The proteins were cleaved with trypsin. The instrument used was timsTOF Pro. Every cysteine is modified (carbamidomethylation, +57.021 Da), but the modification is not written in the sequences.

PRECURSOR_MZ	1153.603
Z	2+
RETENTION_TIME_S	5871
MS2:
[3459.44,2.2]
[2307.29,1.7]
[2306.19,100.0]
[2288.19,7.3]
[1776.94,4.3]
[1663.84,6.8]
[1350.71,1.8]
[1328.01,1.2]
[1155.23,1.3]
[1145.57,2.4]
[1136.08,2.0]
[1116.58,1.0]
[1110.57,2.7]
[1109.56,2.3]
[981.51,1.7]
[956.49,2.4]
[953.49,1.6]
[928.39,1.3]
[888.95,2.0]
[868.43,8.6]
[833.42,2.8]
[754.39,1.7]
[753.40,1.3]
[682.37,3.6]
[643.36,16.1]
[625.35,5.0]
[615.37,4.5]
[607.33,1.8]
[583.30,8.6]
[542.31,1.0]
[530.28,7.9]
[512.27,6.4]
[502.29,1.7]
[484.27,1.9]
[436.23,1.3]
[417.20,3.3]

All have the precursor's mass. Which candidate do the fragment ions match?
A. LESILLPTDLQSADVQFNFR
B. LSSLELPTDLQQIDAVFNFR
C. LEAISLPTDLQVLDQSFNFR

B fits best. b and y ions that find a matching peak: 2 for A, 13 for B and 2 for C.

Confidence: 99%
Explained peaks:
2306.19: prec
643.36: b6
583.30: y4
868.43: y7
530.28: b5
1663.84: y14
512.27: b5-H2O
625.35: b6-H2O
615.37: a6
682.37: y5
417.20: internal SSLE
1110.57: y9 M+1
956.49: b9
1109.56: y9
1350.71: y11
981.51: y8
502.29: a5
953.49: y16^2
753.40: y6
436.23: y3